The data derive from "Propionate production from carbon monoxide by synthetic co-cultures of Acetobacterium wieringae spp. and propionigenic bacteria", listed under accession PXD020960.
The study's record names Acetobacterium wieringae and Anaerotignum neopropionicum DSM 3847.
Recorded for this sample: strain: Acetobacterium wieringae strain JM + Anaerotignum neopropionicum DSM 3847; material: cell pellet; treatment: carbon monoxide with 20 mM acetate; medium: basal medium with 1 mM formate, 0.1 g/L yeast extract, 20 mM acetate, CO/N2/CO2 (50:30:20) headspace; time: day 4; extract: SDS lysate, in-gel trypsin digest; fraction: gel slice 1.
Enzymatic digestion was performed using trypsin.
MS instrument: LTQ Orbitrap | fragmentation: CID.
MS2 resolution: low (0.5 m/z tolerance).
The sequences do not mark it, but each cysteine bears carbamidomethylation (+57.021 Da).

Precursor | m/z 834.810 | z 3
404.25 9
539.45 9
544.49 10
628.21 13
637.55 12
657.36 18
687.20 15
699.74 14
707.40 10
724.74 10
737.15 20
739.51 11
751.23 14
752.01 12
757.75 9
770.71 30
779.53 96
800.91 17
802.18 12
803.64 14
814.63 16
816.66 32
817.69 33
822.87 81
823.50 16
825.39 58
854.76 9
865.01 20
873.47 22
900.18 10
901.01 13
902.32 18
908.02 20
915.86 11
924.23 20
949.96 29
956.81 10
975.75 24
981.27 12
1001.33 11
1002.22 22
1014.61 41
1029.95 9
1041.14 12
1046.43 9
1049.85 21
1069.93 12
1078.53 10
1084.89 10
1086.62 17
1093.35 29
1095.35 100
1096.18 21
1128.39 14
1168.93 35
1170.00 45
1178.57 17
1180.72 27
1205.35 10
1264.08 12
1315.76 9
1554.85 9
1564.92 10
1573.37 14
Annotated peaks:
y4 404.25
y13 1315.76
y17^2+ 873.47
y18^2+ 924.23
y22^2+ 1095.35
b16^2+ 800.91
b18^2+ 901.01
b20^2+ 1014.61
b22^2+ 1078.53
b24^2+ 1178.57
b8-18 739.51
b21-18^2+ 1041.14
b24-18^2+ 1170.00
Candidates, best first: {"VTILGTATYPVATNVVTVQVAGTVK": "probable, 90%"}
Modifications: none
Calculated mass: 2501.4105 Da
Explained intensity: 24%
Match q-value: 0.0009
Source protein: Clostridial hydrophobic W (FXB42_07820, A0A5D0WNU2)
Location: 735-759
Neutral mass: 2501.408 Da